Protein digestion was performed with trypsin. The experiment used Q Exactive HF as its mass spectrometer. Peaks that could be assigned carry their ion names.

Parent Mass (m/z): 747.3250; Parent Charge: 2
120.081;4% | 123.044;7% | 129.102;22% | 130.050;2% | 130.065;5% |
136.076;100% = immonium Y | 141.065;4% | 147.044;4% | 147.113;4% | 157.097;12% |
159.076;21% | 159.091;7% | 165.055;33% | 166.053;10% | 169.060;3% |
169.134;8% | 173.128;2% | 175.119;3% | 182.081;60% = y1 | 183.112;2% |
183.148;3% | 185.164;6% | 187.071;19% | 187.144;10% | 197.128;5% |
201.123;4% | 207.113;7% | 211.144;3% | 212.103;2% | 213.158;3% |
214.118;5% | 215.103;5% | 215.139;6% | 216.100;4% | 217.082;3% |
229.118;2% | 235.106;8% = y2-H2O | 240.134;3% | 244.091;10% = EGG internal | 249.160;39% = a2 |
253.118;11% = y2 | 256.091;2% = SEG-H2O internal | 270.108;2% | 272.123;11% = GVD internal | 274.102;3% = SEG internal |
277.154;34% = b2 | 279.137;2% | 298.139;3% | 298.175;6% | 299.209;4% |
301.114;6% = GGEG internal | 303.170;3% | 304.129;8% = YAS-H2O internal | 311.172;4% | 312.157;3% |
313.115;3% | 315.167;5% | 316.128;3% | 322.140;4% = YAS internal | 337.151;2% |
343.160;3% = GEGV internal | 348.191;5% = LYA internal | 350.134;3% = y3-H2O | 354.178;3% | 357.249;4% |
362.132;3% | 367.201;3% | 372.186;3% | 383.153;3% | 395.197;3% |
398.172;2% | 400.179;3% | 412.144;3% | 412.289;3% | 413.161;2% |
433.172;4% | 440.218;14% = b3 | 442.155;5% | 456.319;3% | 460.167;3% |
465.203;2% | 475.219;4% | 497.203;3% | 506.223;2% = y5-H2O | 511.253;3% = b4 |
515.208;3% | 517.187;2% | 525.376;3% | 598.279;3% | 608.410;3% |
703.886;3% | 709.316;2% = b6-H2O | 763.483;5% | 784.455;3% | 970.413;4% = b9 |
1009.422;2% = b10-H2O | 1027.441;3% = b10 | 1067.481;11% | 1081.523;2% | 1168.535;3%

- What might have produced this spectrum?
  YLYASEGGEGVDAY (almost certain)

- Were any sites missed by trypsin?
  Zero.

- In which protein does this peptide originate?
  Subtilisin-like serine protease pepC (pepC, P33295, Aspergillus niger), residues 165 to 178; it is shared, with other genes numbering 6.

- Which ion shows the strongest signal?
  The peak at m/z 136.076 is immonium Y: the immonium ion of tyrosine.

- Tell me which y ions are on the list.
  y1 and y2.